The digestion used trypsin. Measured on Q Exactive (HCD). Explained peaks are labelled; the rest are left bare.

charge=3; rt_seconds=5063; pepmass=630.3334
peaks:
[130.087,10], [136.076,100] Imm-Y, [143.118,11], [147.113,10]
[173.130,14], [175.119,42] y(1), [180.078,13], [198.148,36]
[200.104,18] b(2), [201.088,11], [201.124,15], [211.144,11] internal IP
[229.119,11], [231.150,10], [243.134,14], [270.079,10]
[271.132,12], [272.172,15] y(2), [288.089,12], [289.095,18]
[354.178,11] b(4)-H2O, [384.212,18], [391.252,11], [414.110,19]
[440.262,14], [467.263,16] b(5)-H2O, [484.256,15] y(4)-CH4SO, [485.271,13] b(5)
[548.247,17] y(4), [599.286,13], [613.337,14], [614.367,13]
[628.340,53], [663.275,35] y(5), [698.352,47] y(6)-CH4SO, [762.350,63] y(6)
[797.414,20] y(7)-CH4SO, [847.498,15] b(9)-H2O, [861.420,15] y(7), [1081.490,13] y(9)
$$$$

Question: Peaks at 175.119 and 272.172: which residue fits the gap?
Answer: Subtraction gives 97.053, which matches the residue mass of proline (P) (97.053).

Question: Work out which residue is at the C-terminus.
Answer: Arginine, i.e. R.

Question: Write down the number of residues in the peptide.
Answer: Residue count: 17.

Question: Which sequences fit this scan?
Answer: AQATIPLLGYVVDEM[Oxidation]PR - 0.99

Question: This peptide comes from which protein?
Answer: FYVE, RhoGEF and PH domain-containing protein 4 (FGD4, Q96M96, Homo sapiens), residues 685 to 701.

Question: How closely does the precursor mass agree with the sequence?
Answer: We calculate m/z 630.3328, so the error is +1.0 ppm.

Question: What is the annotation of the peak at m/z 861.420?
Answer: Ion y(7) is the peak at m/z 861.420: the last 7 residues (VVDEMPR), charge 1+.

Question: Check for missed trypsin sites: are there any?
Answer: No site was missed.